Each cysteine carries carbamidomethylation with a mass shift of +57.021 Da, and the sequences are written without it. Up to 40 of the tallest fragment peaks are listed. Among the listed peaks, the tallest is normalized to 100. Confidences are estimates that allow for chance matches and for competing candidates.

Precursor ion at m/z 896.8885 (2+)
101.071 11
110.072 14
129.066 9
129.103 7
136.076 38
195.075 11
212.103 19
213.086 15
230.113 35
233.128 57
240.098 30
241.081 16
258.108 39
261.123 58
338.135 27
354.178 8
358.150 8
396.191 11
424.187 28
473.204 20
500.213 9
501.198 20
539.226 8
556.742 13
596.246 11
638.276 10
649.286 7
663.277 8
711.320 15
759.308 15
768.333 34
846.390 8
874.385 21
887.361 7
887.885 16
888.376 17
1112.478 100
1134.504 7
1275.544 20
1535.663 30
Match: QEPYYPQQYGHYGY (prob. 0.99)
Calculated mass: 1791.7529 Da | Precursor error: +5.3 ppm | Explained intensity: 84% | Neutral mass: 1791.762 Da | Order taken from the database: Q1-E2, P3-Y4, P6-Q7, H11-Y14
Identified fragments: a(1) = 101.071; H immonium = 110.072; Y immonium = 136.076; a(2) = 230.113; internal-PY-CO = 233.128; b(2)-H2O = 240.098; b(2)-NH3 = 241.081; b(2) = 258.108; internal-PY = 261.123; b(3)-NH3 = 338.135; internal-PQQ = 354.178; internal-YGH = 358.150; internal-PYY = 424.187; b(4)-H2O = 500.213; b(4)-NH3 = 501.198; y(4) = 539.226; y(9)²⁺ = 556.742; y(5) = 596.246; y(10)²⁺ = 638.276; b(5)-H2O = 663.277; internal-PQQYGH = 711.320; y(6) = 759.308; y(12)²⁺ = 768.333; y(7) = 887.361; parent-H2O²⁺ = 887.885; parent-NH3²⁺ = 888.376; y(9) = 1112.478; y(10) = 1275.544; y(12) = 1535.663

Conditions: Taxon: Homo sapiens. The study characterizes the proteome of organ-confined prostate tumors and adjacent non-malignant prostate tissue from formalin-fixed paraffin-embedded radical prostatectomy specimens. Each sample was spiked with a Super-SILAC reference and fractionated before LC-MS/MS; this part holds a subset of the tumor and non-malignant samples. The data were collected using HCD fragmentation.